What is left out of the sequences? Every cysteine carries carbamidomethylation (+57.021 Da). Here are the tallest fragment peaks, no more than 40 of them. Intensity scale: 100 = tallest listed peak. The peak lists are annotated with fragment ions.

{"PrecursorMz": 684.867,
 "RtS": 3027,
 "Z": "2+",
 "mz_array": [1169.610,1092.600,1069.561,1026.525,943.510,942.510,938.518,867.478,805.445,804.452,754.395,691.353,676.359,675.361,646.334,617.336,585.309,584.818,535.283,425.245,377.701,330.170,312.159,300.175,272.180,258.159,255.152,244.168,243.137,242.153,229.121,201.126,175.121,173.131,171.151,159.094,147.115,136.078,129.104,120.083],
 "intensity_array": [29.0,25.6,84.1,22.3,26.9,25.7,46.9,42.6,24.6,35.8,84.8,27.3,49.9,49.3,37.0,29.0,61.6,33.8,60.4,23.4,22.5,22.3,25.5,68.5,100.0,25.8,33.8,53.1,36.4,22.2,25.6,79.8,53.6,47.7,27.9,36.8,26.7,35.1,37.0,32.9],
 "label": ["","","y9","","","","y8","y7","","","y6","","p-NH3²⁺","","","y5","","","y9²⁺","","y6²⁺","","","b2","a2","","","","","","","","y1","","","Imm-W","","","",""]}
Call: WLMAIHDVVER (prob. 99%)
Molecular formula: C62H97N17O16S
Theoretical neutral mass: 1367.7020 Da
Backbone bonds with an ion: 6 of 10
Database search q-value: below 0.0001
Source protein: Glutathione biosynthesis bifunctional protein GshAB (gshAB, A0AAW8R9R6)
Protein positions: 80-90
Protein's organism: Carnobacterium divergens
Residues whose order the peaks leave open: W1-L2, D7-E10

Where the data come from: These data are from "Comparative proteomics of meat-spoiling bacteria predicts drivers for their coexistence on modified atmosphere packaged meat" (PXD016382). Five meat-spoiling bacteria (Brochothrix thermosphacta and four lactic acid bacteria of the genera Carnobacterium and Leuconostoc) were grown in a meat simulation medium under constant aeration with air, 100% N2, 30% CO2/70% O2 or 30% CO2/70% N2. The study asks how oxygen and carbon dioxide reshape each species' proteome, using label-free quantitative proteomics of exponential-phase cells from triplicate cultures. Conditions of this sample: material: bacterial cells; medium: meat simulation medium; time: exponential growth phase. Protease used: trypsin. The instrument was Q Exactive HF-X, and the fragmentation method was HCD.